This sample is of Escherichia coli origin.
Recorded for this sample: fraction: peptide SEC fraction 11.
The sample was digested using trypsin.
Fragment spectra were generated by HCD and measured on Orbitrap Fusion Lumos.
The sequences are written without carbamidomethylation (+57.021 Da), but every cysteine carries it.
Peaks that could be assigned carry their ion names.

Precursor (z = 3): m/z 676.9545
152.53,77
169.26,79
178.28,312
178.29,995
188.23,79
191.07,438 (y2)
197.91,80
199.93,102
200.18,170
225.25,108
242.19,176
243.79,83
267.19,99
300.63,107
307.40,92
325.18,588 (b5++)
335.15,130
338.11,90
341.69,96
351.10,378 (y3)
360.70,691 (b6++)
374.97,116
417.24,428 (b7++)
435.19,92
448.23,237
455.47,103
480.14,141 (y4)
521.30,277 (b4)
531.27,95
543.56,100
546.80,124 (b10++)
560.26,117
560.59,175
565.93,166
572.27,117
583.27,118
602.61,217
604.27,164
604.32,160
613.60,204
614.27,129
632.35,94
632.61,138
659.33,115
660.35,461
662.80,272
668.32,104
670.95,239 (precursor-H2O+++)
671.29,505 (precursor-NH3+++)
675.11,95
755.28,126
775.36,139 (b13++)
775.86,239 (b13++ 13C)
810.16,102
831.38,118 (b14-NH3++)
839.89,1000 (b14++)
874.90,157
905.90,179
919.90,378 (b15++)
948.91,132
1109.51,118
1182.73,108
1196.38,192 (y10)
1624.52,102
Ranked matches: {"RLNHQAISATHCCECGD": 0.99}
Theoretical neutral mass: 2027.8360 Da | Precursor mass error: +2.8 ppm | Share of listed intensity explained: 44% | Backbone bonds with an ion: 8 of 16 | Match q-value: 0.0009 | Observed mass: 2027.842 Da | Termini: one end was not made by the enzyme